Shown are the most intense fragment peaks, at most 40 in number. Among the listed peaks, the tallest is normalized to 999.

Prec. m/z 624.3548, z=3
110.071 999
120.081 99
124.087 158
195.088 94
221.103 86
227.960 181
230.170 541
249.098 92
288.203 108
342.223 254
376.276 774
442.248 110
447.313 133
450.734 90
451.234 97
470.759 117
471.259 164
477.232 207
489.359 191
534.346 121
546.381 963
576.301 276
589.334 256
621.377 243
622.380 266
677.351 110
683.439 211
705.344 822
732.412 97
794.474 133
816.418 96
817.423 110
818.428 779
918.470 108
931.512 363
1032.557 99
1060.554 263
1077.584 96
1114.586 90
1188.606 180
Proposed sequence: (+229.16)-SC(+57.02)VELLEQHGIK(+229.16) (0.99)
Modified residues: a TMT 6/10/11-plex tag on the N-terminus, carbamidomethylation on C2 and a TMT 6/10/11-plex tag on K12
Formula: C76[13C]8H141N19[15N]2O24S
Calculated monoisotopic mass: 1870.0388 Da
Bond coverage: 10 of 11
From protein: GH03305p (Phgdh, Q9VKI8)
Location: 17-28
Taxon: Drosophila melanogaster
Stretches of unproven order: S1-C2
Assignments:
110.071 999 immonium H
120.081 99 n/a
124.087 158 n/a
195.088 94 internal HG
221.103 86 n/a
227.960 181 n/a
230.170 541 cleaved tag
249.098 92 n/a
288.203 108 n/a
342.223 254 y4++
376.276 774 y1
442.248 110 n/a
447.313 133 n/a
450.734 90 n/a
451.234 97 n/a
470.759 117 n/a
471.259 164 n/a
477.232 207 b2
489.359 191 y2
534.346 121 n/a
546.381 963 y3
576.301 276 b3
589.334 256 n/a
621.377 243 n/a
622.380 266 n/a
677.351 110 a4
683.439 211 y4
705.344 822 b4
732.412 97 n/a
794.474 133 y5-NH3
816.418 96 n/a
817.423 110 n/a
818.428 779 b5
918.470 108 n/a
931.512 363 b6
1032.557 99 a7
1060.554 263 b7
1077.584 96 n/a
1114.586 90 n/a
1188.606 180 b8

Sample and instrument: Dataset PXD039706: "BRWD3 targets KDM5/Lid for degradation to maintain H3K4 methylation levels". Organism(s): Drosophila melanogaster. Conditions of this sample: material: embryos; time: 18-24 h after egg laying; extract: anti-HA immunoprecipitation; mixed conditions: BRWD3-HA IP and Oregon-R control IP, 3 replicates each. Protease used: trypsin. Mass spectrometer: Orbitrap Fusion. Fragmentation method: HCD.